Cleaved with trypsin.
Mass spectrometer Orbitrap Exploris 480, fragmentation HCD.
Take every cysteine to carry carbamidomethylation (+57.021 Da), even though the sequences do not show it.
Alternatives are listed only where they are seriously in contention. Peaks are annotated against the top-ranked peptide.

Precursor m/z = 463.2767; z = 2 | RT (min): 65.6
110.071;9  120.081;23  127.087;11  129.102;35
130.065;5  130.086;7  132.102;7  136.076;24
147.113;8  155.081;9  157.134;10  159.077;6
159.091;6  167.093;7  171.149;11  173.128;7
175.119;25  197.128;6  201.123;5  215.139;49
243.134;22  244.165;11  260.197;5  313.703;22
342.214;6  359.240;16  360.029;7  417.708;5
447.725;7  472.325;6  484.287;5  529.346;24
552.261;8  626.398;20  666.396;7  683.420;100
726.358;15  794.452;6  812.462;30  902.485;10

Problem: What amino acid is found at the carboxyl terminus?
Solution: Arginine (R)

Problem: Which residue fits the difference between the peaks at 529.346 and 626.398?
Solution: The peaks are 97.052 apart, matching proline (P) with residue mass 97.053.

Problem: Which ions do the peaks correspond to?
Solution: y1 +R (175.119) | y3 +AL (359.240) | y4 +L (472.325) | y5 +G (529.346) | y6 +P (626.398) | y6++ (313.703) | y7 +G (683.420) | y7++ (342.214) | y8 +E (812.462) | b2 +LE (243.134) | y7-NH3 (666.396) | y8-H2O (794.452) | a2 (215.139) | GP-CO internal (127.087) | GP internal (155.081)

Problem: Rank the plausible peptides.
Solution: LEGPGLALR (confidence 0.99)

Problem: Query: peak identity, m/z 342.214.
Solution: The ion at m/z 342.214 is y7++, corresponding to the last 7 residues (GPGLALR), charge 2+.

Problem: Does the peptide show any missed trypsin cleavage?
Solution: Zero.

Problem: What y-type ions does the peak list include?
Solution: y1, y3, y4, y5, y6, y7 and y8.